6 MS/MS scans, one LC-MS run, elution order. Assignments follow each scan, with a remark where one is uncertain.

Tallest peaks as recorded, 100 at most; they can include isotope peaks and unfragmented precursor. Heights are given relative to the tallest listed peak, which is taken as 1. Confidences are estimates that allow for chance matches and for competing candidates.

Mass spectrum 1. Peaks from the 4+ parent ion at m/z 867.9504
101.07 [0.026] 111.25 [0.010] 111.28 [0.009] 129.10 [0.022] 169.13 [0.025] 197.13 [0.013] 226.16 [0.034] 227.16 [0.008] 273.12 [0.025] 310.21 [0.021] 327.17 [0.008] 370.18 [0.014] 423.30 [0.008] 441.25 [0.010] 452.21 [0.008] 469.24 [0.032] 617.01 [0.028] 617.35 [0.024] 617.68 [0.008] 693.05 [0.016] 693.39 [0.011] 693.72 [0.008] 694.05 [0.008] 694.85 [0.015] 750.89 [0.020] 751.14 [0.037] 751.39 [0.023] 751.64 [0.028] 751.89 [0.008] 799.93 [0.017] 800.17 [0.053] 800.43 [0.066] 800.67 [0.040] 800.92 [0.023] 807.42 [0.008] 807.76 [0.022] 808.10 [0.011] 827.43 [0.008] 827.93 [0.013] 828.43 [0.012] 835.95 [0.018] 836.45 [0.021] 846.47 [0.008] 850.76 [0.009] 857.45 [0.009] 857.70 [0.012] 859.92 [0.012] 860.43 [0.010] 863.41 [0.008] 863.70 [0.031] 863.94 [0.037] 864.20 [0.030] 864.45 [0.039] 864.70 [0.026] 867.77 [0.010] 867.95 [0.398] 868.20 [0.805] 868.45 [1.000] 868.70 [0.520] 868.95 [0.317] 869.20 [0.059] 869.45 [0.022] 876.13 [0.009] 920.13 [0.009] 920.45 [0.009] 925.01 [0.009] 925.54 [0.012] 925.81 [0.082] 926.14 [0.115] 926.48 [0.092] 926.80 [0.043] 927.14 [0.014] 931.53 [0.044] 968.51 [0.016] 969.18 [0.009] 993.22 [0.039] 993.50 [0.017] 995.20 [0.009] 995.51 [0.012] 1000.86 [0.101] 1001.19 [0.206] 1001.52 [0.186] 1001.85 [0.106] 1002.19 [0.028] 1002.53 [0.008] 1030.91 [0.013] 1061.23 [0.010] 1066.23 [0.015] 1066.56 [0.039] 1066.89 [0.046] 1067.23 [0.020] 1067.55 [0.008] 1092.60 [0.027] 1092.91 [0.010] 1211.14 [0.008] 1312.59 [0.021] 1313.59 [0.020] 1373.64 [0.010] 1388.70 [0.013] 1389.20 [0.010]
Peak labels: 101.07 [immonium Q], 273.12 [b3], 370.18 [b4], 441.25 [a5], 452.21 [b5-NH3], 469.24 [b5], 617.01 [y17+++], 617.35 [y17+++ isotope], 617.68 [y17+++ 2nd isotope], 693.05 [y19+++], 693.39 [y19+++ isotope], 693.72 [y19+++ 2nd isotope], 799.93 [y29++++], 800.17 [y29++++ isotope], 800.43 [y29++++ 2nd isotope], 800.67 [y29++++ 3rd isotope], 807.42 [y22+++], 807.76 [y22+++ isotope], 808.10 [y22+++ 2nd isotope], 827.43 [y8-NH3], 863.70 [precursor-NH3++++], 863.94 [precursor-NH3++++ isotope], 864.20 [precursor-NH3++++ 2nd isotope], 864.45 [precursor-NH3++++ 3rd isotope], 867.95 [precursor++++], 868.20 [precursor++++ isotope], 868.45 [precursor++++ 2nd isotope], 868.70 [precursor++++ 3rd isotope], 925.01 [y17++], 925.81 [y25+++], 926.14 [y25+++ isotope], 926.48 [y25+++ 2nd isotope], 926.80 [y25+++ 3rd isotope], 968.51 [y26+++], 1000.86 [y27+++], 1001.19 [y27+++ isotope], 1001.52 [y27+++ 2nd isotope], 1001.85 [y27+++ 3rd isotope], 1066.23 [y29+++], 1066.56 [y29+++ isotope], 1066.89 [y29+++ 2nd isotope], 1067.23 [y29+++ 3rd isotope]
Candidates, best first: {"SGQPVPKPEEPMDLDATQVHRGVRPLTETAGR": "very likely"}
Calculated mass: 3467.7579 Da
Precursor error: +4.2 ppm

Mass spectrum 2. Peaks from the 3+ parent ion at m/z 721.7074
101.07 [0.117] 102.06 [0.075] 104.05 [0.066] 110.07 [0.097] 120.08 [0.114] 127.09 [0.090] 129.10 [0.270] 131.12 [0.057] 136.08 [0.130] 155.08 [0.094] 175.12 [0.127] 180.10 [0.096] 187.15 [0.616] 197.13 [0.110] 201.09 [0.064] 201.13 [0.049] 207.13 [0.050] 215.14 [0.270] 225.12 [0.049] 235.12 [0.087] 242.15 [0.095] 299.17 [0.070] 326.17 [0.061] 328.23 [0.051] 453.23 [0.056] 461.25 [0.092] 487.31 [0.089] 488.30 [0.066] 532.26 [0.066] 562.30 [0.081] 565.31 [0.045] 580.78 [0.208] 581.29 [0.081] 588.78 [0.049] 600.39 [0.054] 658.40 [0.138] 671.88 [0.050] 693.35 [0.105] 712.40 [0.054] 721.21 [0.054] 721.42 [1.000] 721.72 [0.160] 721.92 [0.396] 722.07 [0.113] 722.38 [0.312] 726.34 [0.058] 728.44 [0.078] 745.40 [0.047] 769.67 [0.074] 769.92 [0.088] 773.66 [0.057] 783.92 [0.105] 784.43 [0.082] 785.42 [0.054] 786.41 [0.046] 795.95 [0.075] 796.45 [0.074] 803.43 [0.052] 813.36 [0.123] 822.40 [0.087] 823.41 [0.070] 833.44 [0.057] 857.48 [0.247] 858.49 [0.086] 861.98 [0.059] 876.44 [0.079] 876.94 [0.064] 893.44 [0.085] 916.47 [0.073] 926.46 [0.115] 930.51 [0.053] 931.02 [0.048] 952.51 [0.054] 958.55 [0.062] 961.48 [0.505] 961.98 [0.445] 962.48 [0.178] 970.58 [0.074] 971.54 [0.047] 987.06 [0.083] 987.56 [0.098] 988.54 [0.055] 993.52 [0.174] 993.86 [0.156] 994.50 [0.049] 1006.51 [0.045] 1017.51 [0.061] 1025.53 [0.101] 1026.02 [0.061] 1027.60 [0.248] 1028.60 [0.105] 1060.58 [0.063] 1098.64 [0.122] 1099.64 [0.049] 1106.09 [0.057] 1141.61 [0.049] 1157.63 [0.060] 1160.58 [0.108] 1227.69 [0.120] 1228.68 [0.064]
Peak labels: 101.07 [immonium Q], 102.06 [immonium E], 104.05 [immonium M], 175.12 [y1], 225.12 [b2-NH3], 242.15 [b2], 299.17 [b3], 461.25 [y4], 562.30 [y5], 693.35 [y6], 822.40 [y7], 823.41 [y7 isotope], 876.44 [y15++], 876.94 [y15++ isotope], 893.44 [y8], 961.48 [y17++], 961.98 [y17++ isotope], 962.48 [y17++ 2nd isotope], 1006.51 [y9], 1025.53 [y18++], 1157.63 [b10]
Candidates, best first: {"IQGISERMLELAEMTGQTR": "very likely"}
Calculated mass: 2162.0824 Da
Precursor error: +8.3 ppm
Looks chimeric with: LTEAGIEQLAAGLR, 2+, precursor 721.41. Ions: 215.14 [b2], 487.31 [y5], 600.39 [y6], 728.44 [y7], 970.58 [y9], 1027.60 [y10], 1098.64 [y11]

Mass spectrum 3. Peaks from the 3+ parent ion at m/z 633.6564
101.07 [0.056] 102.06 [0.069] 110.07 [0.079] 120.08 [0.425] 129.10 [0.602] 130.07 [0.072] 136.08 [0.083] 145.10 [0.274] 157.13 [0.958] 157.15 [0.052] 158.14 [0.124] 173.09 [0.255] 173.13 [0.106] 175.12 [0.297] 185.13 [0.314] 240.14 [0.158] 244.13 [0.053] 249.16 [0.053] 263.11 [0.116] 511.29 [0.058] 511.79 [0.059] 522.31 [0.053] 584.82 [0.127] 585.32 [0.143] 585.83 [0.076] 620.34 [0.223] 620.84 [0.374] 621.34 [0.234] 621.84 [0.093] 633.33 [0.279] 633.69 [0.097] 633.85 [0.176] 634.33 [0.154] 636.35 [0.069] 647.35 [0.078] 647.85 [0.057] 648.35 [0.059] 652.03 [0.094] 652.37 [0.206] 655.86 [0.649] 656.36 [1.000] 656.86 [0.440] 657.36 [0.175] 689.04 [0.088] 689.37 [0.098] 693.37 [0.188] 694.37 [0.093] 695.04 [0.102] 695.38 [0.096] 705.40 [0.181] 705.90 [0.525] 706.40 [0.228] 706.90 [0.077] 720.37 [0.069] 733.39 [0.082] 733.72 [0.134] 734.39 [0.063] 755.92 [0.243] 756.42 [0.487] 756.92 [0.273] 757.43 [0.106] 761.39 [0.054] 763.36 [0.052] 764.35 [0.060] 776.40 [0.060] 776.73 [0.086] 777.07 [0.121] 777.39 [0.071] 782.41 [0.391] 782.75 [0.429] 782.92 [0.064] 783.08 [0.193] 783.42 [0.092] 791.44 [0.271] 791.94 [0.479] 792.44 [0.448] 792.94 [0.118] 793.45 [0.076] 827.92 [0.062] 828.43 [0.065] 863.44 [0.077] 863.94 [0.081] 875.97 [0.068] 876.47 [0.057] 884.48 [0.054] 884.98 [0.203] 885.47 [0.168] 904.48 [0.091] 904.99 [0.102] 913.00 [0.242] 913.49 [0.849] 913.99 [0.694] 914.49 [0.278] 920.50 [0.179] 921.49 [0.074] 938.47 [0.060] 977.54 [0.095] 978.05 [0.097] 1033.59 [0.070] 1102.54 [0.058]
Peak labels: -
Candidates, best first: no reliable match

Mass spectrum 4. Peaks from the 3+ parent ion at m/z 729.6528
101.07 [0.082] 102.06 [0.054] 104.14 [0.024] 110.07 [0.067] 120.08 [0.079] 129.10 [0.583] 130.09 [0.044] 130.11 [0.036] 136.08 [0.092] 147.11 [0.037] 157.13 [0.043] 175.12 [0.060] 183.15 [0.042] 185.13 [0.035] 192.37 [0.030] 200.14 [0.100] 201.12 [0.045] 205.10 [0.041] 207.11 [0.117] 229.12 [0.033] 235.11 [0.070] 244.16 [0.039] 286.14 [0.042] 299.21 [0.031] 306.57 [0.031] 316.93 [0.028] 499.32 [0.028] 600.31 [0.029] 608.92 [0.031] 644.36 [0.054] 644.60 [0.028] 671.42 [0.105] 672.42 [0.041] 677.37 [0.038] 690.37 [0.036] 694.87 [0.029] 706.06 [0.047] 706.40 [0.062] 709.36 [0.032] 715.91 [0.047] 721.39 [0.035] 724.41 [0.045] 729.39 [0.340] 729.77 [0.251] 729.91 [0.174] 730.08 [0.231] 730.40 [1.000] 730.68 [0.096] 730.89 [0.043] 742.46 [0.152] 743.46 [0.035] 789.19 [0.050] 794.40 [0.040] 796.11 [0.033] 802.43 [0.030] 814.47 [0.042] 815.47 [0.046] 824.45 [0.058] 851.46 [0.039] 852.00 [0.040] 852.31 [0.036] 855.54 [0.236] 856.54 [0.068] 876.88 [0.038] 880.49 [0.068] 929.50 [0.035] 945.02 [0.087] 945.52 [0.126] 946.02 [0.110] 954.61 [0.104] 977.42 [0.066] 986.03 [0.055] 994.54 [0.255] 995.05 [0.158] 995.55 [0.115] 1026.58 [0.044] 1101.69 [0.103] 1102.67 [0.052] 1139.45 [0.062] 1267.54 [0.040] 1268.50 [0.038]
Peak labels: -
Candidates, best first: no reliable match

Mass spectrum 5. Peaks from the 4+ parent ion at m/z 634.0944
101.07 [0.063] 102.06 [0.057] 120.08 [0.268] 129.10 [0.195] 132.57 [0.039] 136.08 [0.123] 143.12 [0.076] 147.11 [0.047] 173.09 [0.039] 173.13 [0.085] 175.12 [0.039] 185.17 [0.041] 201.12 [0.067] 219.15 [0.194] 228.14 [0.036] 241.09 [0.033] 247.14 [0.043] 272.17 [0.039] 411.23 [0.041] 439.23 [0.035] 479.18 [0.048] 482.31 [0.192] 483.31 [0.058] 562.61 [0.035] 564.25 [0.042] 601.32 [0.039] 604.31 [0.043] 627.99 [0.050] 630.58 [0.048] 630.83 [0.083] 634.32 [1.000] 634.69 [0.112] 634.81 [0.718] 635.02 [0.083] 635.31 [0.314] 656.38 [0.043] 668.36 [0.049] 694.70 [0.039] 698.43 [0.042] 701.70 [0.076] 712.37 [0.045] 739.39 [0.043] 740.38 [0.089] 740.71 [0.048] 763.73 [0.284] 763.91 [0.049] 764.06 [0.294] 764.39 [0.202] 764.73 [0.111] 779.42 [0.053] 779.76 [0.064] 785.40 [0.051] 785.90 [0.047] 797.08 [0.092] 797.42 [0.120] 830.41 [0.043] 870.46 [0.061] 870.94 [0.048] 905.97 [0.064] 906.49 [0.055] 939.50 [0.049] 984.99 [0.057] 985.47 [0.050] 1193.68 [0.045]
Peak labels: -
Candidates, best first: unassigned

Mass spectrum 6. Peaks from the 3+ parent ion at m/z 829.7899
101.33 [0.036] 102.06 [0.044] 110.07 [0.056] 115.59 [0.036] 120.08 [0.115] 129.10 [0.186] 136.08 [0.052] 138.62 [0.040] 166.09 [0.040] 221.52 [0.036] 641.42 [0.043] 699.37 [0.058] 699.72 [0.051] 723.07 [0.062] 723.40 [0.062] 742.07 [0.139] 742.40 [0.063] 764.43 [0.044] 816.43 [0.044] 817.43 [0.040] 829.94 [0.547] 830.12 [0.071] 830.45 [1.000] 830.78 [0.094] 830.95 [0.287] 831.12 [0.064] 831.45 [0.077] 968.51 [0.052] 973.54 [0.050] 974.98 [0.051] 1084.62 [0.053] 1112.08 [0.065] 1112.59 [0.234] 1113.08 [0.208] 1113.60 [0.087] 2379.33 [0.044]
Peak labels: -
Candidates, best first: no reliable match

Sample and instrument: The sample material stems from Acididesulfobacillus acetoxydans. The sample: strain: DSM 29876; material: cells; medium: anoxic basal medium with glycerol and yeast extract; time: mid-exponential phase; treatment: sulfate as electron acceptor (20 mM sulfate). Digested with trypsin. The spectra come from Orbitrap Exploris 480, and fragmentation was by HCD.